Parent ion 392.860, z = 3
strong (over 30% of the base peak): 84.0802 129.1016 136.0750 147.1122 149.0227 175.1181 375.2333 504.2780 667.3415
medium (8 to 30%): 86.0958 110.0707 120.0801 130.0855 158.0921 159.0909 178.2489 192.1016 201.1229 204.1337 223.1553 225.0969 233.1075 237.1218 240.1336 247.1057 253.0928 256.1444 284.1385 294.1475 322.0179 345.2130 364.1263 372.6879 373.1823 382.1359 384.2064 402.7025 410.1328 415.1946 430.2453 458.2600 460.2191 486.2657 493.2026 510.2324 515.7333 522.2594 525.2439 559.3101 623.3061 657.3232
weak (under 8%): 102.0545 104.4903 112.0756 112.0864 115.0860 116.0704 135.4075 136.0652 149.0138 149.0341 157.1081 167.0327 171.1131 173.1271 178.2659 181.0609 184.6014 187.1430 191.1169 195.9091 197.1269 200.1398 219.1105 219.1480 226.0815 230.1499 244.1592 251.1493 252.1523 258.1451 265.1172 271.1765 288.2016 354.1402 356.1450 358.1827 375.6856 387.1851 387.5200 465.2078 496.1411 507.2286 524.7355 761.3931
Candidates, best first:
1. KEDHYESLR, probability 99%
Mods: none
Formula: C50H77N15O18
Calculated monoisotopic mass: 1175.5571 Da
Explained intensity: 46%
Cleavages seen: 8 of 8
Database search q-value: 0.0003
Precursor neutral mass: 1175.558 Da
Order not fixed by the main ion series: none
Explained peaks: immonium K-NH3 = 84.0802, immonium L/I = 86.0958, immonium E = 102.0545, immonium H = 110.0707, immonium R-NH3 = 112.0864, immonium Y = 136.0750, y(1)-H2O = 157.1081, y(1)-NH3 = 158.0921, y(1) = 175.1181, a(2) = 230.1499, b(2)-H2O = 240.1336, b(4)-NH3++ = 247.1057, b(2) = 258.1451, y(2)-NH3 = 271.1765, y(2) = 288.2016, b(3)-NH3 = 356.1450, internal EDH-H2O = 364.1263, y(3) = 375.2333, internal EDH = 382.1359, precursor-NH3+++ = 387.1851, precursor-NH3+++ 13C = 387.5200, y(6)++ = 402.7025, y(7)++ = 460.2191, y(4)-H2O = 486.2657, b(4)-NH3 = 493.2026, y(4) = 504.2780, b(4) = 510.2324, y(8)-H2O++ = 515.7333, y(8)++ = 524.7355, y(5) = 667.3415

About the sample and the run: Recorded for this sample: organism: Saccharomyces cerevisiae. The peptides result from digestion with trypsin. Peptides were fragmented with HCD.